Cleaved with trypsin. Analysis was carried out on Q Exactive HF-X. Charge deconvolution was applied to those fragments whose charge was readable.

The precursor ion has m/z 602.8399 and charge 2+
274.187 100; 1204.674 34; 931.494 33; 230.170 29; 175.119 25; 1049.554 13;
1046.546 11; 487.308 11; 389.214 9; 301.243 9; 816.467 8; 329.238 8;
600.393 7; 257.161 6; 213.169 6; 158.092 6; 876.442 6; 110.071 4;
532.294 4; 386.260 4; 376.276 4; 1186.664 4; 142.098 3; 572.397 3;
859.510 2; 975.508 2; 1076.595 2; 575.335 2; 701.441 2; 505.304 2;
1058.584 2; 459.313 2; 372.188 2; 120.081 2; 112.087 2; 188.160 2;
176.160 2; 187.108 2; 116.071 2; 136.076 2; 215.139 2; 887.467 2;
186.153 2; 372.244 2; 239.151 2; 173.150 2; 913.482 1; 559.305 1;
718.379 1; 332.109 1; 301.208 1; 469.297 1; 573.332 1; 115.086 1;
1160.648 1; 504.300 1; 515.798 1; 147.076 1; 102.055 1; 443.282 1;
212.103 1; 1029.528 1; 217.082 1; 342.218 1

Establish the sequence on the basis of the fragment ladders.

Precursor: m/z 602.8399; charge: 2+; neutral mass: 1203.665 Da.

y-ion ladder, read starting at the C-terminus, from H2O plus a proton (19.018):
y1 175.119: +156.101 = R
y2 274.187: +99.068 = V
y3 389.214: +115.027 = D
y? 718.379: +329.165 = a gap, not read here
y? 876.442: +158.063 = maybe A + S, or G + T; order not shown
Beyond the last y ion, up to the whole peptide (MH+): 328.23 = V with the terminal +229.16

b-ion ladder, read starting at the N-terminus, from a single proton (1.007):
b1 329.238: +328.231 = V with the terminal +229.16
b2 386.260: +57.022 = G
b3 487.308: +101.048 = T
b4 600.393: +113.085 = L/I
b5 701.441: +101.048 = T
b6 816.467: +115.026 = D
b7 931.494: +115.027 = D
Remainder from the last b ion to MH+ minus water: 255.17 = maybe R + V; order not shown

The spectrum is assigned to (tmt)-VGTITDDVR, calculated mass 1203.666 Da. The mass differences alone cannot distinguish L from I.

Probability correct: 99%
Annotated peaks:
R-NH3 immonium	112.087
y(1)-NH3	158.092
y(1)	175.119
int TI	215.139
int TD	217.082
tag ion	230.170
y(2)-NH3	257.161
y(2)	274.187
a(1)	301.243
b(1)	329.238
int TDD	332.109
y(3)-NH3	372.188
b(2)	386.260
y(3)	389.214
a(3)	459.313
b(3)-H2O	469.297
b(3)	487.308
a(4)	572.397
b(4)	600.393
b(5)	701.441
y(6)	718.379
b(6)	816.467
y(8)	876.442
b(7)-H2O	913.482
b(7)	931.494
parent	1204.674